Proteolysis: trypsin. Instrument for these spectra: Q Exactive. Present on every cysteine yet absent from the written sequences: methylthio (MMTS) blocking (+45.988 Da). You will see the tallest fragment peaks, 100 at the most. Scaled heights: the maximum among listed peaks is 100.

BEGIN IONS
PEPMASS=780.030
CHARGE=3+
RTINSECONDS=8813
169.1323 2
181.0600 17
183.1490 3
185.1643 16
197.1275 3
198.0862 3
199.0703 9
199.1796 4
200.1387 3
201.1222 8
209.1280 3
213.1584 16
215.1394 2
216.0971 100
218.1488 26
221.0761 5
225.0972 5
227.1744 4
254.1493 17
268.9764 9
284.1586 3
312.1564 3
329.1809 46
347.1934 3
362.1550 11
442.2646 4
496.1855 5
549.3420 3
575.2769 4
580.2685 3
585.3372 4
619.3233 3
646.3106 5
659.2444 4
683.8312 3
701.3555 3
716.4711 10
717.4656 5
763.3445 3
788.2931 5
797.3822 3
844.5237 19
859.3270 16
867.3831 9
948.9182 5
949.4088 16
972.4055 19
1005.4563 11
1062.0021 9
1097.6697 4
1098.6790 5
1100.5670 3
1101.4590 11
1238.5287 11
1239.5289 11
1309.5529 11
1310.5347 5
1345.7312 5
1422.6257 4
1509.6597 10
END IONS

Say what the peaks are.
218.1488 = y2 | 347.1934 = y3 | 496.1855 = y4 | 659.2444 = y5 | 788.2931 = y6 | 859.3270 = y7 | 972.4055 = y8 | 1101.4590 = y9 | 1238.5287 = y10 | 1309.5529 = y11 | 1422.6257 = y12 | 1509.6597 = y13 | 867.3831 = y15^2 | 948.9182 = y16^2 | 1005.4563 = y17^2 | 1062.0021 = y18^2 | 216.0971 = b2 | 329.1809 = b3 | 442.2646 = b4 | 1100.5670 = b10 | 619.3233 = b11^2 | 683.8312 = b12^2 | 200.1387 = y2-18 | 201.1222 = y2-17 | 198.0862 = b2-18 | 199.0703 = b2-17 | 312.1564 = b3-17 | 199.1796 = int(LL-28) | 225.0972 = int(SH) | 227.1744 = int(LL) | 1239.5289 = y10 iso1

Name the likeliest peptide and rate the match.
SQLLYSHSLAHELAEYCEAK
Chance of being right: 0.99
Alternatives: none